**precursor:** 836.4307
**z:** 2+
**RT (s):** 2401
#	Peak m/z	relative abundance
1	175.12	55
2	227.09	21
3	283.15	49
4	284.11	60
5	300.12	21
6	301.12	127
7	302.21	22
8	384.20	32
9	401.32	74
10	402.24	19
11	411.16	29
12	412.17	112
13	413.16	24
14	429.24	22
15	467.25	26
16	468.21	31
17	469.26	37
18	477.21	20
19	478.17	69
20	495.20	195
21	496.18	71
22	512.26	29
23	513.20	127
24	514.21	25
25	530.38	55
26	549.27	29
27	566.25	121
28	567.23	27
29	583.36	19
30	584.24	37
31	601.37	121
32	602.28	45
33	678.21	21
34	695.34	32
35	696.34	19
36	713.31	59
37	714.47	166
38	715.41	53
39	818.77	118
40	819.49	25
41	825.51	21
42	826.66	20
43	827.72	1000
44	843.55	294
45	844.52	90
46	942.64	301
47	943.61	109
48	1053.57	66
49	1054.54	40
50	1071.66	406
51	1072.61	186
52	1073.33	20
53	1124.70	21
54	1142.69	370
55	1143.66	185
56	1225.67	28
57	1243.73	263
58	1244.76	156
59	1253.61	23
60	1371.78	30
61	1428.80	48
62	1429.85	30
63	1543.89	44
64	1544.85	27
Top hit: LEDDERAELAEILR
Match confidence: 99%
Elemental formula: C70H118N20O27
Calculated mass: 1670.8475 Da
Precursor error: -0.4 ppm
Share of listed intensity explained: 53%
Bonds covered: 7 of 13
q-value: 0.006
Order taken from the database: L1-E5, R6-A7
Peaks accounted for:
m/z 175.12: y1
m/z 401.32: y3
m/z 402.24: y3 iso1
m/z 512.26: y4-H2O
m/z 530.38: y4
m/z 583.36: y5-H2O
m/z 584.24: b5-H2O
m/z 601.37: y5
m/z 602.28: b5
m/z 714.47: y6
m/z 825.51: y7-H2O
m/z 827.72: precursor-H2O++
m/z 843.55: y7
m/z 844.52: y7 iso1
m/z 1071.66: b9
m/z 1072.61: b9 iso1
m/z 1124.70: b10-H2O
m/z 1142.69: b10
m/z 1143.66: b10 iso1
m/z 1253.61: b11-H2O

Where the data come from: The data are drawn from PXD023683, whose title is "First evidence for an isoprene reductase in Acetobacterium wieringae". Conditions of this sample: organism: enrichment culture (Acetobacterium wieringae and Comamonas sp.); material: cells; medium: H2/bicarbonate minimal medium; treatment: no isoprene; time: 10 days. Enzyme: trypsin. The fragmentation method was HCD, and the measurements were made on Orbitrap Fusion Lumos. Fragments were measured at unit resolution, so match them within 0.5 m/z.